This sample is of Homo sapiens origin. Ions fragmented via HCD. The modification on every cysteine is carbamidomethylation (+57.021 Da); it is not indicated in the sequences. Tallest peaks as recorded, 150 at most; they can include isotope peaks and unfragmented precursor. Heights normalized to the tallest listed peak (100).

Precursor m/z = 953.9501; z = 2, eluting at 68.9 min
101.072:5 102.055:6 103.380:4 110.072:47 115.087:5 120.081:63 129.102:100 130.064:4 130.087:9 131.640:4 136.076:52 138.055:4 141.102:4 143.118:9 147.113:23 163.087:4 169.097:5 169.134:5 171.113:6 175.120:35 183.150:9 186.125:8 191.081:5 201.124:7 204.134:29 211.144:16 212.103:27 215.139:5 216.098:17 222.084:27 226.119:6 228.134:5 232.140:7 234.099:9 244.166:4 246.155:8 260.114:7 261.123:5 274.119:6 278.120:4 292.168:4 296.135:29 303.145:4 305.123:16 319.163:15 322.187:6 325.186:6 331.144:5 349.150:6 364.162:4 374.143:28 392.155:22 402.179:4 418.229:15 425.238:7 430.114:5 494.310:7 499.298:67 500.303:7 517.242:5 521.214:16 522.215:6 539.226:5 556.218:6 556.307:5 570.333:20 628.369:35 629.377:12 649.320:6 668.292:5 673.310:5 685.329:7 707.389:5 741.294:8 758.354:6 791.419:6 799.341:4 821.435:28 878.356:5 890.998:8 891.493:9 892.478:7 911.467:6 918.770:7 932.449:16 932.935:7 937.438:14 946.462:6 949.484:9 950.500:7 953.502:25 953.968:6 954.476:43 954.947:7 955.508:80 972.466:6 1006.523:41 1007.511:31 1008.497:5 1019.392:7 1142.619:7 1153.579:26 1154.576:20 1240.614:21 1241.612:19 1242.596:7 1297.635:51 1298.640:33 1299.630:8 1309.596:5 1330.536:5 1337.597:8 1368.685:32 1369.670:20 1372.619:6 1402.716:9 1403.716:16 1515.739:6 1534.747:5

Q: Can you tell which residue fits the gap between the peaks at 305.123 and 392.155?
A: The difference is 87.032, which corresponds to serine (S), residue mass 87.032.

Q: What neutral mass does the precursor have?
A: 1905.886 Da = 2 × (m/z − 1.00728).

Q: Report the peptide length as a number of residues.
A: Length: 21 residues.

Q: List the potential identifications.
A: (carb)-FGGSFAGSFGGAGGHAPGVAR (prob. 99%)

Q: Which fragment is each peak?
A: imm. H (110.072) | imm. F (120.081) | internal AP-CO (141.102) | internal VA-CO (143.118) | a1 (163.087) | internal AP (169.097) | internal VA (171.113) | y1 (175.120) | b1 (191.081) | internal AGS (216.098) | internal APG (226.119) | internal GVA (228.134) | y2 (246.155) | b3 (305.123) | internal APGV (325.186) | internal GGSF (349.150) | a4 (364.162) | b4-H2O (374.143) | b4 (392.155) | y5 (499.298) | y5 13C (500.303) | b5-H2O (521.214) | b5-H2O 13C (522.215) | b5 (539.226) | y6 (570.333) | y15^2 (649.320) | y7 (707.389) | y9 (821.435) | y10 (892.478) | y11 (949.484) | y12 (1006.523) | y13 (1153.579) | y13 13C (1154.576) | y14 (1240.614) | y14 13C (1241.612) | y15 (1297.635) | y15 13C (1298.640) | y16 (1368.685) | y17 (1515.739)

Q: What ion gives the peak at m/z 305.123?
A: The ion b3 accounts for m/z 305.123: the first 3 residues (FGG), charge 1+.